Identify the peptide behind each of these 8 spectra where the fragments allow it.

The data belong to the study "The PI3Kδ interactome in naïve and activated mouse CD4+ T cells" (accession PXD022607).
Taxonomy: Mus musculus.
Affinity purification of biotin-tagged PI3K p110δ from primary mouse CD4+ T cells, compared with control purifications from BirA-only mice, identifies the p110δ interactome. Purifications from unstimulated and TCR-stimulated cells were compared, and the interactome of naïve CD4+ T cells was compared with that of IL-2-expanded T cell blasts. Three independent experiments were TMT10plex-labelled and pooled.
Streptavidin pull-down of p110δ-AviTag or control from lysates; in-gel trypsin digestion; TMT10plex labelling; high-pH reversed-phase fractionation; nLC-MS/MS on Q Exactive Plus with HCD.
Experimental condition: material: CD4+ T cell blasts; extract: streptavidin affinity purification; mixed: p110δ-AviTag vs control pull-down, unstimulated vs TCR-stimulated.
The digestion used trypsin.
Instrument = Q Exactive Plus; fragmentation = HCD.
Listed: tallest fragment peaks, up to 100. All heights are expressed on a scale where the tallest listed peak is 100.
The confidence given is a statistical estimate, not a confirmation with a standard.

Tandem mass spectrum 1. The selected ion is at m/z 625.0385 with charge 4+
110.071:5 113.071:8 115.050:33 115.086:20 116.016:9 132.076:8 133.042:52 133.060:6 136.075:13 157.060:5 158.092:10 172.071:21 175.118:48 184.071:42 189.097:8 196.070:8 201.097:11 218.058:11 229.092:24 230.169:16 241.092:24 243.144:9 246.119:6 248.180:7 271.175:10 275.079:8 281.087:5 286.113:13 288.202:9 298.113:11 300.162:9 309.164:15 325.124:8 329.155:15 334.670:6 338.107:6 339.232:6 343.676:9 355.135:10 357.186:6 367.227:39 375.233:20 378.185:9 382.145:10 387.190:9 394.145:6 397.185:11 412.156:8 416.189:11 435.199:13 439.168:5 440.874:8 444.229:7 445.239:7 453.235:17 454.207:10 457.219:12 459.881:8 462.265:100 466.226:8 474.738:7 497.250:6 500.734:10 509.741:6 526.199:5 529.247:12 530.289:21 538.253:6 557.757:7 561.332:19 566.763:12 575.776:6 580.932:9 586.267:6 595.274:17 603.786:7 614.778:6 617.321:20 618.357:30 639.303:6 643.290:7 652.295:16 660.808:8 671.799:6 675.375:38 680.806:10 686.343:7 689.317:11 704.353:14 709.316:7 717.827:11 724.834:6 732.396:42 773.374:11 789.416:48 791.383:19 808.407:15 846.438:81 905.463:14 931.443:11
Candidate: [TMT6plex]-HYSSSR[Deamidated]SGGGGGGGGC[Carbamidomethyl]GGGGGVSSLR
Posterior probability: 90%
Not ruled out: none
Fragment ions:
* 110.071 = H immonium
* 115.050 = int(GG)
* 133.042 = C(cam) immonium
* 136.075 = Y immonium
* 158.092 = y1-NH3
* 172.071 = int(GGG)
* 175.118 = y1
* 218.058 = int(GC[Carbamidomethyl])
* 229.092 = int(GGGG)
* 230.169 = tag ion
* 271.175 = y2-NH3
* 275.079 = int(GGC[Carbamidomethyl])
* 288.202 = y2
* 300.162 = b3-H2O 2+
* 309.164 = b3 2+
* 339.232 = a1
* 343.676 = b4-H2O 2+
* 367.227 = b1
* 375.233 = y3
* 387.190 = b5-H2O 2+
* 440.874 = b12 3+
* 445.239 = y4-NH3
* 459.881 = b13 3+
* 462.265 = y4
* 466.226 = b6-NH3 2+
* 474.738 = b6 2+
* 509.741 = b7-NH3 2+
* 530.289 = b2
* 538.253 = b8-NH3 2+
* 561.332 = y5
* 566.763 = b9-NH3 2+
* 595.274 = b10-NH3 2+
* 603.786 = b10 2+
* 617.321 = b3
* 618.357 = y6
* 652.295 = b12-NH3 2+
* 660.808 = b12 2+
* 675.375 = y7
* 680.806 = b13-NH3 2+
* 686.343 = b4-H2O
* 689.317 = b13 2+
* 704.353 = b4
* 709.316 = b14-NH3 2+
* 717.827 = b14 2+
* 732.396 = y8
* 773.374 = b5-H2O
* 789.416 = y9
* 791.383 = b5
* 846.438 = y10
* 931.443 = b6-NH3

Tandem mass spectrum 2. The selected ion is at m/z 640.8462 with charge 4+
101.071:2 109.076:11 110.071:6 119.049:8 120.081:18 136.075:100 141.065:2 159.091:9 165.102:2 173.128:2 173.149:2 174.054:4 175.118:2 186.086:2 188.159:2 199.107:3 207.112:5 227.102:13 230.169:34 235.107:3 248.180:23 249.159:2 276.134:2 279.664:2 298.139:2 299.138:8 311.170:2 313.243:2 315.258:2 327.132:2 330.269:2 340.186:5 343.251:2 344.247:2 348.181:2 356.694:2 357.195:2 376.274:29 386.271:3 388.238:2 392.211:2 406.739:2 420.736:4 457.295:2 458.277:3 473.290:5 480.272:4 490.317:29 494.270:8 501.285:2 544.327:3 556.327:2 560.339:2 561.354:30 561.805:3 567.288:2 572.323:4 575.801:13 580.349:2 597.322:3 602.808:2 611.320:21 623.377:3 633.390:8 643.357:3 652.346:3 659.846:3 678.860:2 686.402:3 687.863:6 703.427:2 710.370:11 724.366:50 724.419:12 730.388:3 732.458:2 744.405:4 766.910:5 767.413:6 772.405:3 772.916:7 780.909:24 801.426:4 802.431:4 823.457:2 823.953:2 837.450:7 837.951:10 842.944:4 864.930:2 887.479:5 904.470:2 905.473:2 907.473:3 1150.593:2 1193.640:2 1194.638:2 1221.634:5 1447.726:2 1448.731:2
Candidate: [TMT6plex]-RH[Carbamidomethyl]PYFYAPELLYYANK[TMT6plex]
Posterior probability: 75%
Not ruled out: none
Fragment ions:
* 110.071 = H immonium
* 120.081 = F immonium
* 136.075 = Y immonium
* 186.086 = int(AN)
* 199.107 = int(PE-CO)
* 207.112 = int(YA-CO)
* 227.102 = int(PE)
* 230.169 = tag ion
* 235.107 = int(YA)
* 298.139 = int(APE)
* 299.138 = int(YY-CO)
* 327.132 = int(YY)
* 340.186 = int(PEL)
* 376.274 = y1
* 386.271 = b1
* 420.736 = b4 2+
* 473.290 = y2-NH3
* 490.317 = y2
* 494.270 = b5 2+
* 544.327 = y3-NH3
* 561.354 = y3
* 567.288 = b6-NH3 2+
* 575.801 = b6 2+
* 580.349 = b2
* 602.808 = b7-NH3 2+
* 611.320 = b7 2+
* 659.846 = b8 2+
* 724.366 = b9 2+
* 724.419 = y4
* 780.909 = b10 2+
* 837.450 = b11 2+
* 837.951 = b11 2+ isotope
* 887.479 = y5
* 1150.593 = b6
* 1193.640 = a7
* 1194.638 = a7 isotope
* 1221.634 = b7
* 1447.726 = b9
* 1448.731 = b9 isotope

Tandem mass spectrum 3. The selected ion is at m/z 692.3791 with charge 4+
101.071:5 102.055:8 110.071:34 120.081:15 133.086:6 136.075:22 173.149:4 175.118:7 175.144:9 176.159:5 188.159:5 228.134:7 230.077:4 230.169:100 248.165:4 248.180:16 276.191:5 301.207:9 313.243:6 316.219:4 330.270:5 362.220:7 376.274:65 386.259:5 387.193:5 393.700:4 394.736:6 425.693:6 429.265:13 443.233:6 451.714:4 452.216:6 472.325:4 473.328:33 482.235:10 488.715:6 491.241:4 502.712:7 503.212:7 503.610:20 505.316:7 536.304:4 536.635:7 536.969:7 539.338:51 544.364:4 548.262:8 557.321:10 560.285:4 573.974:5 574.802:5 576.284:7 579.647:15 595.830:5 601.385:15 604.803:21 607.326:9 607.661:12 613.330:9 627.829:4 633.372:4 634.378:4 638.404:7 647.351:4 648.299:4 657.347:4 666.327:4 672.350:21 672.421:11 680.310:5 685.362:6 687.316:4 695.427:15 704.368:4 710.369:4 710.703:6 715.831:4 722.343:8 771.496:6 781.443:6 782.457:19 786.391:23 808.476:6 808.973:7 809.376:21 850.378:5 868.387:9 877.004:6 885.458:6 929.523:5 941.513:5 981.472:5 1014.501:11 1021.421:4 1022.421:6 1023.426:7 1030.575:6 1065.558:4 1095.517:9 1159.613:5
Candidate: [TMT6plex]-AQQN[Deamidated]NVEHK[TMT6plex]VETFSGVYK[TMT6plex]
Posterior probability: 95%
Not ruled out: none
Fragment ions:
* 101.071 = Q immonium
* 102.055 = E immonium
* 110.071 = H immonium
* 120.081 = F immonium
* 136.075 = Y immonium
* 230.077 = int(N[Deamidated]N)
* 230.169 = tag ion
* 301.207 = b1
* 376.274 = y1
* 429.265 = b2
* 503.610 = b9 3+
* 536.635 = b10 3+
* 536.969 = b10 3+ isotope
* 539.338 = y2
* 557.321 = b3
* 576.284 = b8 2+
* 579.647 = b11 3+
* 613.330 = b12 3+
* 638.404 = y3
* 672.350 = b4
* 695.427 = y4
* 710.369 = b15 3+
* 710.703 = b15 3+ isotope
* 782.457 = y5
* 786.391 = b5
* 808.476 = y10 2+
* 808.973 = y10 2+ isotope
* 877.004 = y11 2+
* 885.458 = b6
* 929.523 = y6
* 1014.501 = b7
* 1030.575 = y7
* 1159.613 = y8

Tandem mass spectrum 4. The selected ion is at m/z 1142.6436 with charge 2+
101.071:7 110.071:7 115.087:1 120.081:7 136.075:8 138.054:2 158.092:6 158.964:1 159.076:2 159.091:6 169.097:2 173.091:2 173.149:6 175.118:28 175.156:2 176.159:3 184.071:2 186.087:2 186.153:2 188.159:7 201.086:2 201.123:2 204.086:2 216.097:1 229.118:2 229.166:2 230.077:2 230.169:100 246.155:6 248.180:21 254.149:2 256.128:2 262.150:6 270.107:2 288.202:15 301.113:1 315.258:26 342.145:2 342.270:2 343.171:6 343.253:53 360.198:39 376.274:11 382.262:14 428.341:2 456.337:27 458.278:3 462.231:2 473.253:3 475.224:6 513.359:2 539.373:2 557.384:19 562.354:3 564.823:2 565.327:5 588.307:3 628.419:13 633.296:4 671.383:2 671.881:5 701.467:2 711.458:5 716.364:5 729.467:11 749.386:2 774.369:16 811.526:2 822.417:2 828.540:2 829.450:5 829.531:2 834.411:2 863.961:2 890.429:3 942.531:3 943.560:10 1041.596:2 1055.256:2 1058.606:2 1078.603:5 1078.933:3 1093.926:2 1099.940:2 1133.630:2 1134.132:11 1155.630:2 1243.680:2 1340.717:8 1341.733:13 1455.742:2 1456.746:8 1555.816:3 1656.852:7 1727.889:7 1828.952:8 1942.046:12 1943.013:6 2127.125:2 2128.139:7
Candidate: [TMT6plex]-ILTATVDN[Deamidated]ANVLLQIDNAR
Posterior probability: 55%
Not ruled out: [TMT6plex]-ILTATVDNANVLLQIDNAR isolated at M+1, probability 20%; [TMT6plex]-ILTATVDNAN[Deamidated]VLLQIDNAR, probability 10%
Fragment ions, taking the likeliest candidate:
* 101.071 = Q immonium
* 158.092 = y1-NH3
* 173.091 = int(TA)
* 175.118 = y1
* 186.087 = int(AN)
* 201.123 = int(TV)
* 229.118 = int(ID)
* 230.077 = int(DN)
* 230.169 = tag ion
* 246.155 = y2
* 301.113 = int(N[Deamidated]AN)
* 315.258 = a1
* 343.171 = y3-NH3
* 343.253 = b1
* 360.198 = y3
* 428.341 = a2
* 456.337 = b2
* 475.224 = y4
* 539.373 = b3-H2O
* 557.384 = b3
* 588.307 = y5
* 628.419 = b4
* 711.458 = b5-H2O
* 716.364 = y6
* 729.467 = b5
* 828.540 = b6
* 829.450 = y7
* 942.531 = y8
* 943.560 = b7
* 1041.596 = y9
* 1058.606 = b8
* 1133.630 = precursor-H2O 2+
* 1134.132 = precursor-NH3 2+
* 1155.630 = y10
* 1243.680 = b10
* 1456.746 = y13
* 1555.816 = y14
* 1656.852 = y15
* 1727.889 = y16
* 1828.952 = y17
* 1942.046 = y18

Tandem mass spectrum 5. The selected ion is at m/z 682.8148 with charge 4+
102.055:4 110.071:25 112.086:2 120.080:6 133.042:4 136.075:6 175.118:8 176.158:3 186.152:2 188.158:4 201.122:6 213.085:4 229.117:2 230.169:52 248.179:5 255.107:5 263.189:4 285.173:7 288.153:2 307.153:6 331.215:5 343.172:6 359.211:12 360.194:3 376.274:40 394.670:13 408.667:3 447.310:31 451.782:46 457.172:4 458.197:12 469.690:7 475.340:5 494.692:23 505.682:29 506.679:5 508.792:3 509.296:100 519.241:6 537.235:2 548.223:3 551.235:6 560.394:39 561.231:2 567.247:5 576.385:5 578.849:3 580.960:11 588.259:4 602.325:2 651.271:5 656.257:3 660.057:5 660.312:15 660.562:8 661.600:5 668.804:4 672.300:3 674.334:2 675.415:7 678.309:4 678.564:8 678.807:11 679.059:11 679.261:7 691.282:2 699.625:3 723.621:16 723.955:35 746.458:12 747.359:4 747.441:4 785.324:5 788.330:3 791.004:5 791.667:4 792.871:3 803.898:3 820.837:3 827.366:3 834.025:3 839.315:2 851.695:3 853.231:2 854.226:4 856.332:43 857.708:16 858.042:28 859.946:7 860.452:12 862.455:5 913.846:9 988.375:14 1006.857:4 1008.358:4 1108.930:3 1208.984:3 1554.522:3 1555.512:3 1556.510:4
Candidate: unknown

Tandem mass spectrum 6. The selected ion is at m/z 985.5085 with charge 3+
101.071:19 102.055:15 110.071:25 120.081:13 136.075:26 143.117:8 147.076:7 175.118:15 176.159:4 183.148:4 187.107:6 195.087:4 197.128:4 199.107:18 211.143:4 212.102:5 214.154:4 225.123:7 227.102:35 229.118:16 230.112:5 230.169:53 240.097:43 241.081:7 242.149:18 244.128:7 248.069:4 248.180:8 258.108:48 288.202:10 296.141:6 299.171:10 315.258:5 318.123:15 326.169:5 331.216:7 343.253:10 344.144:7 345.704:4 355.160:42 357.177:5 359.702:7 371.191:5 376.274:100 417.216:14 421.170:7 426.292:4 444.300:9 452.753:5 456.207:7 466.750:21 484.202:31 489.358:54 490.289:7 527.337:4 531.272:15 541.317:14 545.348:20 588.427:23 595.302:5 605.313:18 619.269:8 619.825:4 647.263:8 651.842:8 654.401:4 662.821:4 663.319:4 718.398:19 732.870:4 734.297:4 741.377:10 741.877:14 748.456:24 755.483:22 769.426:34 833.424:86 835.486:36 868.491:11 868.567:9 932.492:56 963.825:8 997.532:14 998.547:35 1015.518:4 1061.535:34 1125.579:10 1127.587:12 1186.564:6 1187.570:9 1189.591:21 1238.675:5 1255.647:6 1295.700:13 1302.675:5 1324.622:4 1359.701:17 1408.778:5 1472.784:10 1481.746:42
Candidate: [TMT6plex]-LM[Oxidation]DLDVEQLGIPEQEYSC[Carbamidomethyl]VIK[TMT6plex] isolated at M+1
Posterior probability: 99%
Not ruled out: none
Fragment ions:
* 101.071 = Q immonium
* 102.055 = E immonium
* 136.075 = Y immonium
* 183.148 = int(IP-CO)
* 199.107 = int(PE-CO)
* 211.143 = int(IP)
* 214.154 = int(QL-CO)
* 227.102 = int(PE)
* 229.118 = int(DL)
* 230.112 = int(EQ-CO)
* 230.169 = tag ion
* 240.097 = int(EQ-H2O)
* 242.149 = int(QL)
* 248.069 = int(SC[Carbamidomethyl])
* 258.108 = int(EQ)
* 299.171 = int(QLG)
* 315.258 = a1
* 343.253 = b1
* 344.144 = int(DLD)
* 355.160 = int(PEQ)
* 357.177 = int(VEQ)
* 371.191 = int(EQL)
* 376.274 = y1
* 421.170 = int(QEY)
* 426.292 = b2-CH4SO
* 484.202 = int(PEQE)
* 489.358 = y2
* 490.289 = b2
* 541.317 = b3-CH4SO
* 588.427 = y3
* 605.313 = b3
* 647.263 = int(PEQEY)
* 654.401 = b4-CH4SO
* 718.398 = b4
* 732.870 = y10-NH3 2+
* 734.297 = int(PEQEYS)
* 741.377 = y10 2+
* 741.877 = y10 2+ isotope
* 748.456 = y4
* 769.426 = b5-CH4SO
* 833.424 = b5
* 835.486 = y5
* 868.491 = b6-CH4SO
* 932.492 = b6
* 997.532 = b7-CH4SO
* 998.547 = y6
* 1061.535 = b7
* 1127.587 = y7
* 1189.591 = b8
* 1238.675 = b9-CH4SO
* 1255.647 = y8
* 1295.700 = b10-CH4SO
* 1302.675 = b9
* 1359.701 = b10
* 1408.778 = b11-CH4SO
* 1472.784 = b11
* 1481.746 = y10

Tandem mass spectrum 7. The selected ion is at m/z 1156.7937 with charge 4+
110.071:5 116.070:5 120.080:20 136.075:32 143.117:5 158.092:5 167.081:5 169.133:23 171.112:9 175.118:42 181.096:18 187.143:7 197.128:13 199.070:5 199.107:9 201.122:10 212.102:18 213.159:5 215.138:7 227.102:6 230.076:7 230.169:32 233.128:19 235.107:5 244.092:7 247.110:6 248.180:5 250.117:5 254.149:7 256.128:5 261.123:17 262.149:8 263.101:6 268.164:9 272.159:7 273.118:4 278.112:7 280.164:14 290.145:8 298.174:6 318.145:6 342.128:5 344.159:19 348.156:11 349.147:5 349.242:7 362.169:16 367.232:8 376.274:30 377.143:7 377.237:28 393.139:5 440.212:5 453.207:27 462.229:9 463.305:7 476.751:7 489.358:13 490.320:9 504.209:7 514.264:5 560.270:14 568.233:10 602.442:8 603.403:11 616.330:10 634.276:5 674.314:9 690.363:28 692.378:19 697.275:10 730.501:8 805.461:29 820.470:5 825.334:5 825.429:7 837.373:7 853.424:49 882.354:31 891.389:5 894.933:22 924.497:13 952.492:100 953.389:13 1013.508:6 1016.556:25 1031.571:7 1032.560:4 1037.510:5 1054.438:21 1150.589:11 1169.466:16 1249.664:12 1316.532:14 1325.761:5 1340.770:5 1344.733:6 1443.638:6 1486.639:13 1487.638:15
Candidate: [TMT6plex]-FPSEYVPTVFDNYAVTVM[Oxidation]IGGEPYTLGLFDTAGQEDYDR isolated at M+2
Posterior probability: 75%
Not ruled out: [TMT6plex]-FPSEYVPTVFDN[Deamidated]YAVTVM[Oxidation]IGGEPYTLGLFDTAGQEDYDR isolated at M+1, probability 10%
The extra dalton could be deamidation or an isotope peak.
Fragment ions, taking the likeliest candidate:
* 120.080 = F immonium
* 136.075 = Y immonium
* 143.117 = int(AV-CO)
* 158.092 = y1-NH3
* 169.133 = int(VP-CO)
* 171.112 = int(AV)
* 175.118 = y1
* 181.096 = int(PT-H2O)
* 187.143 = int(TL-CO)
* 197.128 = int(VP)
* 199.107 = int(PT)
* 201.122 = int(TV)
* 215.138 = int(TL)
* 227.102 = int(EP)
* 230.076 = int(DN)
* 230.169 = tag ion
* 235.107 = int(YA)
* 244.092 = int(GGE)
* 247.110 = int(VM[Oxidation])
* 250.117 = int(NY-CO)
* 254.149 = int(AVT-H2O)
* 261.123 = int(M[Oxidation]I)
* 263.101 = int(FD)
* 272.159 = int(AVT)
* 273.118 = y2-NH3
* 278.112 = int(NY)
* 280.164 = int(VPT-H2O)
* 290.145 = y2
* 298.174 = int(VPT)
* 318.145 = int(M[Oxidation]IG)
* 348.156 = int(TVM[Oxidation])
* 349.147 = int(NYA)
* 349.242 = a1
* 362.169 = int(VFD)
* 377.143 = int(FDN)
* 377.237 = b1
* 393.139 = int(DNY)
* 453.207 = y3
* 560.270 = int(PTVFD)
* 568.233 = y4
* 674.314 = int(PTVFDN)
* 690.363 = b4
* 697.275 = y5
* 825.334 = y6
* 825.429 = a5
* 853.424 = b5
* 882.354 = y7
* 924.497 = a6
* 952.492 = b6
* 953.389 = y8
* 1054.438 = y9
* 1150.589 = b8
* 1169.466 = y10
* 1249.664 = b9
* 1316.532 = y11
* 1486.639 = y13
* 1487.638 = y13 isotope

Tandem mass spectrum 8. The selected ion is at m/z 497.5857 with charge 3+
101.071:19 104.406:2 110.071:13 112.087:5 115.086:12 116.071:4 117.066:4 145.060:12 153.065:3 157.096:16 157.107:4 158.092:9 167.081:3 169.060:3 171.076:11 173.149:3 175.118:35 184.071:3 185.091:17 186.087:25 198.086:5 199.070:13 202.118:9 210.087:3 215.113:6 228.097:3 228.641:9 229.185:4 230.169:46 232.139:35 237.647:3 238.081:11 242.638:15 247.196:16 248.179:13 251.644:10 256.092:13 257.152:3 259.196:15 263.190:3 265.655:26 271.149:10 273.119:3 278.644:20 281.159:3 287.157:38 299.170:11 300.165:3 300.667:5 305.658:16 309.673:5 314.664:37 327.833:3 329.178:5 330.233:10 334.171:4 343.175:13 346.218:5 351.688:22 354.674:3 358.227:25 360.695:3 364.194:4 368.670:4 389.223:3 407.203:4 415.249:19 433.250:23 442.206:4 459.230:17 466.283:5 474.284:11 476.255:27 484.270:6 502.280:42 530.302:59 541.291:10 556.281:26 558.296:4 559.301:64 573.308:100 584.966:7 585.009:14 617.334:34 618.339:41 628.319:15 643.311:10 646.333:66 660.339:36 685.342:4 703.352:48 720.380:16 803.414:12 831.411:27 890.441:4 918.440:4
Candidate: [TMT6plex]-QGSGSGQSPSR[Deamidated]GR
Posterior probability: 90%
Not ruled out: none
Fragment ions:
* 101.071 = Q immonium
* 112.087 = R-NH3 immonium
* 117.066 = int(GS-CO)
* 145.060 = int(GS)
* 157.096 = int(SP-CO)
* 157.107 = y1-H2O
* 158.092 = y1-NH3
* 167.081 = int(SP-H2O)
* 175.118 = y1
* 185.091 = int(SP)
* 186.087 = int(GQ)
* 215.113 = y2-NH3
* 230.169 = tag ion
* 232.139 = y2
* 273.119 = int(SGQ)
* 278.644 = y5-NH3 2+
* 287.157 = y5 2+
* 330.233 = a1
* 358.227 = b1
* 389.223 = y3
* 415.249 = b2
* 459.230 = y4-NH3
* 474.284 = a3
* 476.255 = y4
* 484.270 = b3-H2O
* 502.280 = b3
* 541.291 = b4-H2O
* 556.281 = y5-NH3
* 559.301 = b4
* 573.308 = y5
* 618.339 = a5
* 628.319 = b5-H2O
* 643.311 = y6-NH3
* 646.333 = b5
* 660.339 = y6
* 685.342 = b6-H2O
* 703.352 = b6
* 803.414 = a7
* 831.411 = b7
* 918.440 = b8